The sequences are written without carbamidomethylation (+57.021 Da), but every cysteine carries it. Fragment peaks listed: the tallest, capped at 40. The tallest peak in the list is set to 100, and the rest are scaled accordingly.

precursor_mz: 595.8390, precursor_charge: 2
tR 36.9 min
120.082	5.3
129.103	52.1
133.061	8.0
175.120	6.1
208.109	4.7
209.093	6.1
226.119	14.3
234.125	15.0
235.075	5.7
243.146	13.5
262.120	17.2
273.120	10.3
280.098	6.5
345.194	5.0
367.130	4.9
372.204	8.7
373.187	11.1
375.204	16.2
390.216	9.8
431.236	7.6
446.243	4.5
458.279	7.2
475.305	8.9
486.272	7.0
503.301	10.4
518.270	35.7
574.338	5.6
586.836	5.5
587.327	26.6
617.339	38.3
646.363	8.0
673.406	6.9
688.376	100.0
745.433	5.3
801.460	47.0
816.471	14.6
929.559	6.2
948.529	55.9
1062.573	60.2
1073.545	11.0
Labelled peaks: 175.120 (y1), 431.236 (y4), 518.270 (y5), 617.339 (y6), 688.376 (y7), 801.460 (y8), 948.529 (y9), 1062.573 (y10), 243.146 (b2), 390.216 (b3), 503.301 (b4), 574.338 (b5), 673.406 (b6), 226.119 (b2-NH3), 372.204 (b3-H2O), 373.187 (b3-NH3), 486.272 (b4-NH3), 475.305 (a4), 586.836 (prec-H2O++), 587.327 (prec-NH3++), 234.125 (internal-NF-CO), 262.120 (internal-NF), 375.204 (internal-NFI), 446.243 (internal-NFIA), 120.082 (F immonium)
Likeliest peptide: KNFIAVSAANR, very high, 99%
Theoretical neutral mass: 1189.6568 Da
Residues the ladder does not order: A8-N10

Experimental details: The specimen is from Homo sapiens. The enzyme used for digestion was trypsin. Fragmentation technique: HCD.